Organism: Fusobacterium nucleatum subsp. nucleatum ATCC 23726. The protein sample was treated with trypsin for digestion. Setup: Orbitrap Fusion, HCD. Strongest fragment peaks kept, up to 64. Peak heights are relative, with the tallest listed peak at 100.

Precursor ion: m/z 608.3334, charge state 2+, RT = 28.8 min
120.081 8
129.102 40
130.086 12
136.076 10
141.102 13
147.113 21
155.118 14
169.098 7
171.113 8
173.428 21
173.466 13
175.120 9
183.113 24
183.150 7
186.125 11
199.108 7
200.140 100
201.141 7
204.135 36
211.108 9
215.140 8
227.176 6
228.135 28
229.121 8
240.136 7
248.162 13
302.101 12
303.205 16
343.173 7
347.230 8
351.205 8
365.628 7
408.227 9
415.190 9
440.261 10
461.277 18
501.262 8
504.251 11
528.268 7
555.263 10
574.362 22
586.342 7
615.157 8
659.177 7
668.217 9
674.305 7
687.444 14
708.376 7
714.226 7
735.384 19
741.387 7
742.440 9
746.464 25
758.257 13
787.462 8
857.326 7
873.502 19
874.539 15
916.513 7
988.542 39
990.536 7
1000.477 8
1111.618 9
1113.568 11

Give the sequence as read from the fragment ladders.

The precursor sits at m/z 608.3334 with charge 2+, so the neutral mass is 1214.652 Da.

The y ladder begins at 19.018 (water plus a proton) and is read from the C-terminus:
y1 147.113: +128.095 = K
y2 248.162: +101.049 = T
y3 347.230: +99.068 = V
y4 461.277: +114.047 = N
y5 574.362: +113.085 = L/I
y6 687.444: +113.082 = L/I
y8 873.502: +186.058 = a gap consistent with A + D, or E + G
y9 988.542: +115.040 = D
The last y ion falls 227.12 short of MH+, which corresponds to a gap consistent with L/I + N, or Q + V

These steps get as far as [227.12 Da]D[186.058 Da]LLNVTK, leaving the gaps open. L is written for L/I.

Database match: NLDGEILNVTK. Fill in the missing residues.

NL weighs 227.127, for the gap of 227.12.
GE weighs 186.064, for the gap of 186.058.
Peptide mass: 1214.651 Da (calculated).

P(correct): 0.99
Labelled peaks: 129.102 is y1-H2O; 130.086 is y1-NH3; 147.113 is y1; 200.140 is a2; 201.141 is a2 M+1; 211.108 is b2-NH3; 228.135 is b2; 248.162 is y2; 302.101 is internal-DGE; 347.230 is y3; 461.277 is y4; 574.362 is y5; 687.444 is y6; 873.502 is y8; 988.542 is y9